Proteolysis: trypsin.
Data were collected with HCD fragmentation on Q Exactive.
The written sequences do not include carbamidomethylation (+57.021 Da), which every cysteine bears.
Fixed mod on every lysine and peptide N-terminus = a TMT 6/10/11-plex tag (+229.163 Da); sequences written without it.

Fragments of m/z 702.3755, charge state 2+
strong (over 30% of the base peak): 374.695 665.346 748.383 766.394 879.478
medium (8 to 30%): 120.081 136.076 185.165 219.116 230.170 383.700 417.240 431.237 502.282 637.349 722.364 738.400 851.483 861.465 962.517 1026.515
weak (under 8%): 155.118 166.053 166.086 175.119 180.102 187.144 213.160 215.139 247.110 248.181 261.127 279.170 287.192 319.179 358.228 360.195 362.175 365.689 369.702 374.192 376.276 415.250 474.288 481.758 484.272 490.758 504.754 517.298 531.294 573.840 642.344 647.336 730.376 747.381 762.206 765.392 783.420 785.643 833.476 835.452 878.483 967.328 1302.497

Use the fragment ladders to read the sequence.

The neutral mass is 1402.736 Da for the 2+ precursor at m/z 702.3755.

Here is the b series, read from the N-terminus and starting from a proton (1.007):
b1 287.192: +286.185 = G with the terminal +229.16
b2 358.228: +71.036 = A
b3 415.250: +57.022 = G
b4 502.282: +87.032 = S
b5 665.346: +163.064 = Y
b6 766.394: +101.048 = T
b7 879.478: +113.084 = L/I
b8 1026.515: +147.037 = M(+15.99)
Spacing between the final b ion and MH+ minus water: 359.22 = a stretch that the mass alone does not identify

Putting the steps together: GAGSYTLM(+15.99)<gap 359.22>. This is not a full sequence. Leu and Ile weigh the same, so both are written L.

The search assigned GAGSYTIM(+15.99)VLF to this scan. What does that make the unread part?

VLF accounts for the 359.22 gap (calc. 359.221).
Calculated mass 1402.737 Da; observed 1402.736 Da.

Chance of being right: 99%
Ions assigned: 120.081 -> immonium F, 136.076 -> immonium Y, 166.086 -> y1, 185.165 -> int. VL-CO, 187.144 -> int. TI-CO, 213.160 -> int. VL, 215.139 -> int. TI, 219.116 -> int. M(+15.99)V-CO, 230.170 -> cleaved tag, 247.110 -> int. M(+15.99)V, 261.127 -> int. IM(+15.99), 279.170 -> y2, 287.192 -> b1, 358.228 -> b2, 360.195 -> int. IM(+15.99)V, 362.175 -> int. TIM(+15.99), 415.250 -> b3, 474.288 -> a4, 484.272 -> b4-H2O, 502.282 -> b4, 637.349 -> a5, 647.336 -> b5-H2O, 665.346 -> b5, 738.400 -> a6, 748.383 -> b6-H2O, 766.394 -> b6, 851.483 -> a7, 861.465 -> b7-H2O, 879.478 -> b7, 962.517 -> b8-CH4SO, 1026.515 -> b8